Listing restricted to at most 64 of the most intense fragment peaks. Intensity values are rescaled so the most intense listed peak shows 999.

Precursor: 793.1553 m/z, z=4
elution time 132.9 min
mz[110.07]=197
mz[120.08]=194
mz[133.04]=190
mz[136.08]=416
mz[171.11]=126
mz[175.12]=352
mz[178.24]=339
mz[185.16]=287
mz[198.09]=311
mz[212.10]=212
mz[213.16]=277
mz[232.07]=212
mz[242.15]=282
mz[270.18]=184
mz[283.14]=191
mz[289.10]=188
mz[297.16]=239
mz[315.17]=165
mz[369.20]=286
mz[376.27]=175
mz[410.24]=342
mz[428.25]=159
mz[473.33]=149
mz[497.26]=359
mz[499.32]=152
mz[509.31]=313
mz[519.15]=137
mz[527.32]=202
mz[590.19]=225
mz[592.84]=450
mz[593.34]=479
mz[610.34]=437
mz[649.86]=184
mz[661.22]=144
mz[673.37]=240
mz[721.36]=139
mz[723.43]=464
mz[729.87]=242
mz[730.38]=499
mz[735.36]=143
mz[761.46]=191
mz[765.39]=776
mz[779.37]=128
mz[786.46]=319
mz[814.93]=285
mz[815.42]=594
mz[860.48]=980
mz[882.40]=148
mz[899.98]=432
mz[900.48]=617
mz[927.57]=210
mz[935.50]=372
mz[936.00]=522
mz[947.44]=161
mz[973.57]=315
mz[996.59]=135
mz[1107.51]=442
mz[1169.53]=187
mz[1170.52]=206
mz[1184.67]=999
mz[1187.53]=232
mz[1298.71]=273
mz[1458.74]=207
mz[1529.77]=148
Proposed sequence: LVNTVAGC[+57.0215]ADDALAGLVAC[+57.0215]NPNLHLLQGHR
Reliability: 99%
Modified residues: carbamidomethylation on C8 and carbamidomethylation on C19
Formula: C134H221N43O42S2
Explained intensity: 71%
Source protein: Triokinase/FMN cyclase (TKFC, A0ABI8AB51)
Protein positions: 6-35
Precursor neutral mass: 3168.592 Da
Order not fixed by the main ion series: L1-V2, N3-T4, A6-A12, G15-L16, P21-N22, G28-H29
Ion assignments:
1184.67 y10
860.48 y7
765.39 y13^2
900.48 y16^2 iso1
936.00 y17^2 iso1
593.34 y10^2 iso1
723.43 y6
592.84 y10^2
610.34 y5
899.98 y16^2
935.50 y17^2
497.26 y4
175.12 y1
410.24 b4-H2O
973.57 y8
509.31 b5-H2O
185.16 a2
369.20 y3
814.93 y14^2
242.15 internal-LQ
213.16 b2
1298.71 y11
729.87 y12^2
297.16 internal-VNT-H2O
1187.53 b12
232.07 internal-C[+57.0215]A
212.10 internal-NP
1458.74 y12
1170.52 b12-H2O iso1
527.32 b5
110.07 imm(H)
133.04 imm(C(cam))
289.10 internal-AGC[+57.0215]
1169.53 b12-H2O
649.86 y11^2
270.18 internal-GLV
315.17 internal-VNT
428.25 b4
499.32 a5
1529.77 y13
721.36 y12-NH3^2
171.11 internal-VA

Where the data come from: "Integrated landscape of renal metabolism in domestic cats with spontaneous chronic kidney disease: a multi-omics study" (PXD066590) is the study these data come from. Taxon: Felis catus. Peptides were generated by digestion with trypsin. What were the spectra measured on? Orbitrap Fusion Lumos.